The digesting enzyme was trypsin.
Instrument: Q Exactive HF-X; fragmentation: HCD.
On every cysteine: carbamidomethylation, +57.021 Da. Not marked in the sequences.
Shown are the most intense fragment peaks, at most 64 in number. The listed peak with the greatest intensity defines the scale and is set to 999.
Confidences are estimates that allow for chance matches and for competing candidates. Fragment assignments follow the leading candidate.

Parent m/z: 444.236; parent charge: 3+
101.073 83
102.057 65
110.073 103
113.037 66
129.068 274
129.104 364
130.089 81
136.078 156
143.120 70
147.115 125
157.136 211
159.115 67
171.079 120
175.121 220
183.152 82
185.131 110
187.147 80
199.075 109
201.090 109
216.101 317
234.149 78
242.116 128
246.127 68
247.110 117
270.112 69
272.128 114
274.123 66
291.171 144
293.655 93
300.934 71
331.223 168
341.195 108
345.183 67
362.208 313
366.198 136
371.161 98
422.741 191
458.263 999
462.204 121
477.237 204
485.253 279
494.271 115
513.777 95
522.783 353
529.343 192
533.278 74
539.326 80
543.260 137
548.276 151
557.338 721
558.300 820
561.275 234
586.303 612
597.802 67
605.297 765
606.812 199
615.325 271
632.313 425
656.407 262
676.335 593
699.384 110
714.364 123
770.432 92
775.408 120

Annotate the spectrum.
y1 (175.121) | y2 (331.223) | y6(2+) (366.198) | y7(2+) (422.741) | y8(2+) (458.263) | y9(2+) (522.783) | y10(2+) (558.300) | y11(2+) (615.325) | b2 (216.101) | y6-NH3 (714.364) | y9-H2O(2+) (513.777) | y11-NH3(2+) (606.812) | b2-NH3 (199.075) | b3-NH3 (270.112) | internal AEA (272.128) | imm. E (102.057)

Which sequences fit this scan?
TNAEAIAEAERR
Assignment confidence: very high, 99%
Further peaks fit a co-eluting peptide: KTDIVVAGADAGSK, charge 3, m/z 444.58; its peaks: y1 (147.115) | y2 (234.149) | y3 (291.171) | b3 (345.183) | y4 (362.208) | y5 (477.237) | y6 (548.276) | b5 (557.338) | y7 (605.297) | b6 (656.407) | y8 (676.335) | y9 (775.408)